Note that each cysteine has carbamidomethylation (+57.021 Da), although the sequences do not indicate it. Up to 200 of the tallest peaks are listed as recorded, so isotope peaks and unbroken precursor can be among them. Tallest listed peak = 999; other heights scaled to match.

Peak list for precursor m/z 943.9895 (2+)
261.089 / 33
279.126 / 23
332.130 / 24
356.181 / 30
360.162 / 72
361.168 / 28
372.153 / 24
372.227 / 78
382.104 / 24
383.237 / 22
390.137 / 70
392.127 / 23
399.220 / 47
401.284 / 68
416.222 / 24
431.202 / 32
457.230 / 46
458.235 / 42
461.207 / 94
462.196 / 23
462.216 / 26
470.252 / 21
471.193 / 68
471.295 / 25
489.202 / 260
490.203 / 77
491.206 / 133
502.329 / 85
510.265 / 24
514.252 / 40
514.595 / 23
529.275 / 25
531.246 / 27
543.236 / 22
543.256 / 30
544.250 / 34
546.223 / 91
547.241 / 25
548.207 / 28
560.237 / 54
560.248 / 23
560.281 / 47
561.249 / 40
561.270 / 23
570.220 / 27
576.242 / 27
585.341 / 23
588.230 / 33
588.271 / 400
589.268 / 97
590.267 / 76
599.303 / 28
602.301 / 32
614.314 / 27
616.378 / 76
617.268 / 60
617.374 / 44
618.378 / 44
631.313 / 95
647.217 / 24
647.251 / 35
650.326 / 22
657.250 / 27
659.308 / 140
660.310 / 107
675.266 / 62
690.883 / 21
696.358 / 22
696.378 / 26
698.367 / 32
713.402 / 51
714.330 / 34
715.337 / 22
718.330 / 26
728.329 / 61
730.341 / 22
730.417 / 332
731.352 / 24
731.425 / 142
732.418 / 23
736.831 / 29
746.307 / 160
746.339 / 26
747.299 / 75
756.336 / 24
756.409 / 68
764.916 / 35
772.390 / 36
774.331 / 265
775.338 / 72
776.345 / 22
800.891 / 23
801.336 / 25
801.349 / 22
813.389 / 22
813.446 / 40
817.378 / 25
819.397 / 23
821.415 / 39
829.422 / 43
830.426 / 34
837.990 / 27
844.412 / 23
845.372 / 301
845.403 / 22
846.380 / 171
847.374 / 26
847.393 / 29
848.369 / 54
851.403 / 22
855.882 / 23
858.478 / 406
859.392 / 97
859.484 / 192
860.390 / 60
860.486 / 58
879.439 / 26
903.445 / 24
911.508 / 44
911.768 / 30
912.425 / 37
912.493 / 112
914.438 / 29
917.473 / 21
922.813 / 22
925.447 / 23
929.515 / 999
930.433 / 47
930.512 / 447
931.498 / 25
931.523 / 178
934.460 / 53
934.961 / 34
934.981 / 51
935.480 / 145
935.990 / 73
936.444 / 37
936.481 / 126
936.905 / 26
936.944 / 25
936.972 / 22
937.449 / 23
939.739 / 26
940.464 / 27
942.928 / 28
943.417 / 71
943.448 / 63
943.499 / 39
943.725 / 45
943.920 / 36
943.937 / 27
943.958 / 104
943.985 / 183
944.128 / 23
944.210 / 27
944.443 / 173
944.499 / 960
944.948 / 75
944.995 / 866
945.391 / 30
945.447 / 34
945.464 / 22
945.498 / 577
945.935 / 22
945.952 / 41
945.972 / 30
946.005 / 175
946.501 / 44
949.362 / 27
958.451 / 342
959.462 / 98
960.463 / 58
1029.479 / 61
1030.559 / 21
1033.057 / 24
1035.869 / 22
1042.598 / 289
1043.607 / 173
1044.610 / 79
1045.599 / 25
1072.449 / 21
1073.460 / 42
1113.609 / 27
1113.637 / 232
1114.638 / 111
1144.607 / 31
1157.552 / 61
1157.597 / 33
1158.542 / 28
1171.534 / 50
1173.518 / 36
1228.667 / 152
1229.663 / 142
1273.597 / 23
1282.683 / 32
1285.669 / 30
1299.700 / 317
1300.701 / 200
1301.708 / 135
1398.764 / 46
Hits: {"VEMEVADAIAQNNTLLR": 0.80, "VEMEVADAIAQNNTILR": 0.20}
The I/L forms fit the peaks equally well.
Observed mass: 1885.964 Da
Annotation, taking the likeliest candidate: 261.089 internal EM, 360.162 b3, 361.168 b3 13C, 401.284 y3, 461.207 a4, 471.193 b4-H2O, 489.202 b4, 490.203 b4 13C, 502.329 y4, 588.271 b5, 616.378 y5, 631.313 a6, 659.308 b6, 660.310 b6 13C, 690.883 y13-H2O++, 713.402 y6-NH3, 730.417 y6, 731.425 y6 13C, 746.339 a7, 756.336 b7-H2O, 774.331 b7, 775.338 b7 13C, 776.345 b7 13C2, 817.378 a8, 821.415 y15-NH3++, 845.372 b8, 846.380 b8 13C, 858.478 y7, 859.484 y7 13C, 860.486 y7 13C2, 911.508 y8-H2O, 912.493 y8-NH3, 929.515 y8, 930.512 y8 13C, 931.523 y8 13C2, 934.981 prec-H2O++, 935.480 prec-NH3++, 943.985 prec++, 958.451 b9, 959.462 b9 13C, 960.463 b9 13C2, 1029.479 b10, 1042.598 y9, 1043.607 y9 13C, 1044.610 y9 13C2, 1113.637 y10, 1114.638 y10 13C, 1157.552 b11, 1228.667 y11, 1229.663 y11 13C, 1282.683 y12-NH3, 1299.700 y12, 1300.701 y12 13C, 1301.708 y12 13C2, 1398.764 y13

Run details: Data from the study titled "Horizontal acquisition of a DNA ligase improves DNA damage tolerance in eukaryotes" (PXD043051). Material from Adineta vaga was analysed. Experimental condition: material: whole animal soluble protein extract. Protease used: trypsin. Which instrument? timsTOF Pro.